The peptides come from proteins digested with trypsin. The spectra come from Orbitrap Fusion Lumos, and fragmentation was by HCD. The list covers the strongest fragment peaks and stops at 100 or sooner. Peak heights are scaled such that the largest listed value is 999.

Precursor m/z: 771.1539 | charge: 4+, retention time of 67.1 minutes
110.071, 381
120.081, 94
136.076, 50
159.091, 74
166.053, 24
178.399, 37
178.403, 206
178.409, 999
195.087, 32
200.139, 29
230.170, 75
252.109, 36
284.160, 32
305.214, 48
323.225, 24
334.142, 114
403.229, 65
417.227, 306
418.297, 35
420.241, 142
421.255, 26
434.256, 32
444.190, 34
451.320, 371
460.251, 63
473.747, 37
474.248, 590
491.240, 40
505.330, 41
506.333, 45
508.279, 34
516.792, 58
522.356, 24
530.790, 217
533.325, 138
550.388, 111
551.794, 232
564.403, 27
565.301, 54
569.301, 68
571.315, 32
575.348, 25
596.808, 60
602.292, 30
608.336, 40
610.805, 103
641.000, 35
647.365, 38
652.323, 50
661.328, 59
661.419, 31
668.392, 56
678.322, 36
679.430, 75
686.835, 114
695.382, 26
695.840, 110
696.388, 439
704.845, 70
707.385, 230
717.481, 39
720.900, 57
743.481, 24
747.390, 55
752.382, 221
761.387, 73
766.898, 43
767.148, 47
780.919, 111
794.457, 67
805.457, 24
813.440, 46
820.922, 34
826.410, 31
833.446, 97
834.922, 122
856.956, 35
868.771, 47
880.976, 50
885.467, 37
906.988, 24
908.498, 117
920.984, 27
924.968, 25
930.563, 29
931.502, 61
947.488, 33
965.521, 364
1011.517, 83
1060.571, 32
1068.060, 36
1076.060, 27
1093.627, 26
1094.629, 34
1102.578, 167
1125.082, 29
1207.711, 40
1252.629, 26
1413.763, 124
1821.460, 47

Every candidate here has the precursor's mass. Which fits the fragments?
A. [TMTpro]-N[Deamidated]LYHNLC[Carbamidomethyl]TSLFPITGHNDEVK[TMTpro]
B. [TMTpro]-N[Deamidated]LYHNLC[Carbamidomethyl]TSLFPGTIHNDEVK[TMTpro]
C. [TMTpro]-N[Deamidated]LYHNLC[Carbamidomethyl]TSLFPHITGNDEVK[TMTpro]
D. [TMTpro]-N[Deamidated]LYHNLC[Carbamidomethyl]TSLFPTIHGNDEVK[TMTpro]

(D)
Ion types: b and y; matched: 29 for A, 27 for B, 28 for C and 31 for D.

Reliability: 99%
Fragment annotation: 451.320 (y1 +K[TMTpro]), 550.388 (y2 +V), 679.430 (y3 +E), 794.457 (y4 +D), 908.498 (y5 +N), 965.521 (y6 +G), 1102.578 (y7 +H), 551.794 (y7^2+), 608.336 (y8^2+ +I), 1413.763 (y10 +PT), 707.385 (y10^2+), 780.919 (y11^2+ +F), 880.976 (y13^2+ +SL), 931.502 (y14^2+ +T), 1011.517 (y15^2+ +C[Carbamidomethyl]), 1068.060 (y16^2+ +L), 1125.082 (y17^2+ +N), 420.241 (b1 +[TMTpro]-N[Deamidated]), 533.325 (b2 +L), 696.388 (b3 +Y), 833.446 (b4 +H), 417.227 (b4^2+), 947.488 (b5 +N), 474.248 (b5^2+), 1060.571 (b6 +L), 530.790 (b6^2+), 610.805 (b7^2+ +C[Carbamidomethyl]), 661.328 (b8^2+ +T), 704.845 (b9^2+ +S), 761.387 (b10^2+ +L), 834.922 (b11^2+ +F), 661.419 (y3-H2O), 602.292 (b7-NH3^2+), 652.323 (b8-H2O^2+), 695.840 (b9-H2O^2+), 752.382 (b10-H2O^2+), 826.410 (b11-NH3^2+), 924.968 (b13-H2O^2+), 505.330 (a2), 668.392 (a3), 805.457 (a4), 766.898 (parent-NH3^4+), 195.087 (HG internal), 252.109 (HN internal), 110.071 (immonium H), 120.081 (immonium F), 136.076 (immonium Y), 305.214 (tag ion), 767.148 (parent-NH3^4+ M+1)